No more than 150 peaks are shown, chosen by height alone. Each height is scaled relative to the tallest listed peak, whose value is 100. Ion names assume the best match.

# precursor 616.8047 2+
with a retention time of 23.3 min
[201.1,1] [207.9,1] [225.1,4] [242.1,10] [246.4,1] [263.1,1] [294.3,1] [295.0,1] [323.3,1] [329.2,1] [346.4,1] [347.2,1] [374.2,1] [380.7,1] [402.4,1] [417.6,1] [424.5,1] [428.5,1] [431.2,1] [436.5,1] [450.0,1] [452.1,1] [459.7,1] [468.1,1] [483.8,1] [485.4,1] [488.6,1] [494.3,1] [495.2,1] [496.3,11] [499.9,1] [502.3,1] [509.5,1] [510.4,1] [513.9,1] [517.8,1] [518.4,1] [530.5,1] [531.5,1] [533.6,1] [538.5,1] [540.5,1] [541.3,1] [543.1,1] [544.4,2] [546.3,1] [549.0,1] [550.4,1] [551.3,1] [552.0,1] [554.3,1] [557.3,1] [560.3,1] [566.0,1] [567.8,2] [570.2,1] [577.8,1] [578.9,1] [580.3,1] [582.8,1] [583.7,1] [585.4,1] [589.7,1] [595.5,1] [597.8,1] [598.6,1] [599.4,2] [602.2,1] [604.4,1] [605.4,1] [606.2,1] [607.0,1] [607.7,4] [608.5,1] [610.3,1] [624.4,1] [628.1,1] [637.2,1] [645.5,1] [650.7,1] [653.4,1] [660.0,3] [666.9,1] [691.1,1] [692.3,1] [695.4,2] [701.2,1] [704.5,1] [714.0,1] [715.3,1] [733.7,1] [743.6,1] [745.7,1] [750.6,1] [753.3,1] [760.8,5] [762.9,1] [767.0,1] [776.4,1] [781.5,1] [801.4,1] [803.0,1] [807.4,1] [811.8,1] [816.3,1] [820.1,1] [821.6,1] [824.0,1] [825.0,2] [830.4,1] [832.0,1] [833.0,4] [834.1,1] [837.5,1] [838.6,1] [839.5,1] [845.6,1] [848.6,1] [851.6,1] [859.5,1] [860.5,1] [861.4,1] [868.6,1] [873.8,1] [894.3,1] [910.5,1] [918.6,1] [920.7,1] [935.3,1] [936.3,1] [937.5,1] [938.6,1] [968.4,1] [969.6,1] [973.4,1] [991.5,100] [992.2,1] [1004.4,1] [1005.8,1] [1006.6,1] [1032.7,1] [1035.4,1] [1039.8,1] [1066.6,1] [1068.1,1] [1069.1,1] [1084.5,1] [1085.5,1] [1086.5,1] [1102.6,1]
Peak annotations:
* 991.5 = y8
* 496.3 = y8++
* 242.1 = b2 +IQ
* 695.4 = b6
* 225.1 = b2-NH3
* 607.7 = p-H2O++
Candidate peptides:
1) IQPLNEEMMK [90%]
Mods: none | Formula: C52H89N13O17S2 | Theoretical neutral mass: 1231.5941 Da | Intensity explained: 64% | Cleavages seen: 2 of 9 | Measured neutral mass: 1231.595 Da | Order not fixed by the main ion series: I1-Q2, P3-E6, E7-K10

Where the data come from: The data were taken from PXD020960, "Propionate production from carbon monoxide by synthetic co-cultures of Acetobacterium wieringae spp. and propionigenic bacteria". The study's record names Acetobacterium wieringae and Anaerotignum neopropionicum DSM 3847. The sample: strain: Acetobacterium wieringae strain JM + Anaerotignum neopropionicum DSM 3847; material: cell pellet; treatment: carbon monoxide with 20 mM acetate; medium: basal medium with 1 mM formate, 0.1 g/L yeast extract, 20 mM acetate, CO/N2/CO2 (50:30:20) headspace; time: day 4; extract: SDS lysate, in-gel trypsin digest; fraction: gel slice 2. Proteins were subjected to digestion with trypsin. Fragmentation was carried out by CID, with LTQ Orbitrap as the instrument. Fragments were measured at unit resolution, so match them within 0.5 m/z.